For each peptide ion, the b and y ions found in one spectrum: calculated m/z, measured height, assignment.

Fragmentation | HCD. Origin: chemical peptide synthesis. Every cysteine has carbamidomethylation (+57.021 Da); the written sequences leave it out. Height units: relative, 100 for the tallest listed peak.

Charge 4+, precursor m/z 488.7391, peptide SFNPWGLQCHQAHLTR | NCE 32
175.119 16 y1
235.108 21 b2
263.658 2 y4^2
276.167 9 y2
299.177 3 y5^2
349.151 2 b3
389.251 13 y3
431.736 10 y7^2
440.891 8 y11^3
502.918 4 y12^3
511.751 17 y8^2
526.310 20 y4
535.269 26 y13^3
575.780 10 y9^2
597.347 26 y5
632.322 9 y10^2
660.833 100 y11^2
725.405 19 y6
753.873 46 y12^2
802.388 7 b7
862.464 14 y7
1022.495 13 y8
1150.553 2 y9

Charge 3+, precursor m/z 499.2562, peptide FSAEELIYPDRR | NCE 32
166.114 5 y2^2
175.119 17 y1
235.108 16 b2
331.220 35 y2
353.685 6 y5^2
410.227 5 y6^2
466.769 15 y7^2
531.291 23 y8^2
543.300 6 y4
595.812 27 y9^2
631.330 92 y10^2
674.846 100 y11^2
706.363 4 y5
819.447 1 y6

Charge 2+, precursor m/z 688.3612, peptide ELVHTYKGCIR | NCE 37
175.119 21 y1
243.134 36 b2
288.203 4 y2
342.202 1 b3
398.710 1 y6^2
448.234 3 y3
449.234 5 y7^2
479.261 8 b4
505.255 27 y4
517.764 29 y8^2
567.298 4 y9^2
580.309 4 b5
623.840 2 y10^2
633.350 30 y5
796.413 64 y6
897.461 100 y7
1034.520 41 y8
1133.588 8 y9

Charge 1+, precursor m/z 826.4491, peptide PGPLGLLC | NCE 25
252.134 3 b3
292.133 2 y2
365.218 20 b4
422.240 21 b5
462.238 3 y4
535.324 70 b6
648.408 100 b7
672.375 35 y6
729.396 9 y7

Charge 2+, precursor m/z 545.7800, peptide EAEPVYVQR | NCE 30
175.119 7 y1
201.087 22 b2
303.178 16 y2
330.130 8 b3
332.692 2 y5^2
381.219 84 y6^2
402.246 26 y3
565.309 62 y4
664.378 15 y5
761.430 100 y6
890.473 8 y7

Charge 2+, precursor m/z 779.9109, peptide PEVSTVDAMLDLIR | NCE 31
175.119 7 y1
227.103 100 b2
288.203 3 y2
326.171 46 b3
401.287 15 y3
413.203 11 b4
514.251 5 b5
516.314 6 y4
613.319 3 b6
629.398 8 y5
728.346 5 b7
760.439 12 y6
831.476 29 y7
946.503 60 y8
1045.571 32 y9
1146.619 28 y10
1158.535 2 b11
1233.651 62 y11
1332.719 37 y12
1461.762 9 y13

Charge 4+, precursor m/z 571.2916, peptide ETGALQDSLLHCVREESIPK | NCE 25
231.098 4 b2
244.166 7 y2
456.575 1 y11^3
494.270 2 y12^3
523.280 6 y13^3
559.287 2 y9^2
561.623 36 y14^3
604.309 64 y15^3
627.817 7 y10^2
642.003 100 y16^3
665.682 8 y17^3
684.359 6 y11^2
684.690 43 y18^3
718.372 4 y19^3
740.901 3 y12^2
784.417 4 y13^2
841.930 16 y14^2
905.959 5 y15^2

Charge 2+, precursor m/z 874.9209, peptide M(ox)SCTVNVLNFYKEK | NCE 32
147.113 9 y1
235.075 37 b2
276.155 20 y2
395.105 39 b3
404.250 33 y3
496.153 17 b4
567.314 34 y4
595.221 6 b5
709.264 3 b6
714.382 25 y5
757.887 13 y12^2
801.403 7 y13^2
808.333 13 b7
828.425 50 y6
921.417 2 b8
941.509 71 y7
1040.578 31 y8
1154.620 100 y9
1253.689 35 y10
1354.737 34 y11
1514.767 11 y12
1601.799 3 y13

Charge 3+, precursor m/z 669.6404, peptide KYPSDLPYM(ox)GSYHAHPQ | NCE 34
147.076 22 y1
244.129 100 y2
292.166 24 b2
381.188 16 y3
401.211 4 b7^2
452.225 8 y4
522.222 4 y9^2
589.284 12 y5
591.277 10 b5
603.753 4 y10^2
652.280 28 y11^2
704.361 24 b6
708.822 6 y12^2
752.347 6 y6
778.348 4 b13^2
809.851 2 y14^2
839.379 4 y7
858.378 8 y15^2
896.401 20 y8
964.477 6 b8
1043.436 6 y9
1206.500 4 y10
1303.552 14 y11

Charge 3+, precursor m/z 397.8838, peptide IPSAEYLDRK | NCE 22
152.111 2 y2^2
211.144 1 b2
303.214 2 y2
347.698 2 y5^2
412.219 1 y6^2
418.241 3 y3
447.738 2 y7^2
491.254 17 y8^2
498.256 1 b5
531.325 2 y4
539.780 100 y9^2
694.388 3 y5
823.431 1 y6
894.468 2 y7
981.500 2 y8